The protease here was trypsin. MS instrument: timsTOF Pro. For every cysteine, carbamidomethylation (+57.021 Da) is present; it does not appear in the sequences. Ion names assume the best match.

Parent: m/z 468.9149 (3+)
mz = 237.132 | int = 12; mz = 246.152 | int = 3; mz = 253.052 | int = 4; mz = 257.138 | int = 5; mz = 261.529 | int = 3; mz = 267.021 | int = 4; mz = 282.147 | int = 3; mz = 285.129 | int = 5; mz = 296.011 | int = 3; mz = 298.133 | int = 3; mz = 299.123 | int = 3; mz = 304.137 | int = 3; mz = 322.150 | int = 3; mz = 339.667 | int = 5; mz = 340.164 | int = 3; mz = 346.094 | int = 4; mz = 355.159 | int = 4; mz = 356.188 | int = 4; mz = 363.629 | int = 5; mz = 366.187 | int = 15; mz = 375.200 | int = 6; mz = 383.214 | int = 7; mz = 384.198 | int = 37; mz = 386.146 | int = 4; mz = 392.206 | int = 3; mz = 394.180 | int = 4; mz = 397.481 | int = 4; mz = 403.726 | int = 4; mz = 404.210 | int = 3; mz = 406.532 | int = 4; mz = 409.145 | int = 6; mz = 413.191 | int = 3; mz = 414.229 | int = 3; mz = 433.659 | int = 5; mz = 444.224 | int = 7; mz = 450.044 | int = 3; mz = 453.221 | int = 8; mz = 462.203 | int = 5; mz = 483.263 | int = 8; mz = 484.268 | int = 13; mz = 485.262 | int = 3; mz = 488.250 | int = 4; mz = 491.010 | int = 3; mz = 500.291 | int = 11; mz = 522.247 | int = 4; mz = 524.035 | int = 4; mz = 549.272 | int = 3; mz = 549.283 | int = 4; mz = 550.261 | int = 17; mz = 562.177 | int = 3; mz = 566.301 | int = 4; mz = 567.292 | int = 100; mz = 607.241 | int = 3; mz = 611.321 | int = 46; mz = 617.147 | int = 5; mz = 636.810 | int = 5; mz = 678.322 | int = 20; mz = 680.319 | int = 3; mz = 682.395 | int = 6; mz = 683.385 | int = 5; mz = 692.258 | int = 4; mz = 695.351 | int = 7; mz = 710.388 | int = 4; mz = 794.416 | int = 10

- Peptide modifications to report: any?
  No.

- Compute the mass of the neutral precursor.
  The value is 1403.723 Da, the product of (m/z − 1.00728) and 3.

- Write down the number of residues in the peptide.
  It contains 12 residues.

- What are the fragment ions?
  237.132 → b2+
246.152 → y2+
257.138 → internal-HF-CO
285.129 → internal-HF
339.667 → y6-NH3++
356.188 → internal-QVQ
366.187 → b3-H2O+
375.200 → internal-FVQ
383.214 → y3+
384.198 → b3+
483.263 → b4+
549.283 → y5-H2O+
550.261 → y5-NH3+
567.292 → y5+
611.321 → b5+
678.322 → y6-NH3+
682.395 → a6+
695.351 → y6+
710.388 → b6+
794.416 → y7+

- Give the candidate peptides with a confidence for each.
  VHFVQVQPSHAR, 99%

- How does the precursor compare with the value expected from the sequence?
  The expected m/z is 468.9213, making the error -13.8 ppm.